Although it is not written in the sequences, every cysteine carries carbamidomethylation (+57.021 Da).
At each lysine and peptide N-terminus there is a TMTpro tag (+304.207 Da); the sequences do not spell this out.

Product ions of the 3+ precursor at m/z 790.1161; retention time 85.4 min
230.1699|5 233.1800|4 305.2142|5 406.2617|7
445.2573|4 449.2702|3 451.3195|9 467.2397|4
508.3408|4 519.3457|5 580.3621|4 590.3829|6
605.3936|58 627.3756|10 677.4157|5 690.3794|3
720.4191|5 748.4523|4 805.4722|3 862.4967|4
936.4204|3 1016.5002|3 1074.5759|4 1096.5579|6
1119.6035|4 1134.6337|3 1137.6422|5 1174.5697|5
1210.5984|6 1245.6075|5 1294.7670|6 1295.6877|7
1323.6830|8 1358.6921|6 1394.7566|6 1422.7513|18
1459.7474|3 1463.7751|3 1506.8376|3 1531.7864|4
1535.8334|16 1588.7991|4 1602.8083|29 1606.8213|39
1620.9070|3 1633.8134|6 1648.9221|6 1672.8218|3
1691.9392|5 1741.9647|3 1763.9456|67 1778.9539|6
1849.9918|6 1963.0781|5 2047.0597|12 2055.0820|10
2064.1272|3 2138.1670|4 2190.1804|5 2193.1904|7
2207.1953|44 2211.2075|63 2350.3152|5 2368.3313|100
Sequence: TLASAGGPDNLVLLDPGK + a sodium ion in place of a proton (+21.982 Da) (site open) [good]
Protein match: Alpha-adducin (Add1, Q63028)
Interpreted peaks: whole tag (305.2142) | b1 (406.2617) | y1 (451.3195) | y2 (508.3408) | b2 (519.3457) | b3 (590.3829) | y3 (605.3936) | b4 (677.4157) | y4 (720.4191) | b5 (748.4523) | b6 (805.4722) | b7 (862.4967) | b9 (1096.5579) | b10 (1210.5984) | a11 (1295.6877) | b11 (1323.6830) | a12 (1394.7566) | b12 (1422.7513) | y11 (1506.8376) | b13 (1535.8334) | b14 (1648.9221) | y14 (1691.9392) | b15 (1763.9456) | y15 (1778.9539) | y16 (1849.9918) | y17 (1963.0781) | parent (2368.3313)

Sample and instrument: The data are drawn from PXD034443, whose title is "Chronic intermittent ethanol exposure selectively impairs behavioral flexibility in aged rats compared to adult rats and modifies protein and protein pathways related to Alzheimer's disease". Taxon: Rattus norvegicus. The sample: material: hippocampus; time: aged (70 weeks old at start); tmt mix: ethanol gavage and water gavage rats; fraction: 17. Enzymatic digestion was performed using trypsin. Note that the instrument was Q Exactive HF.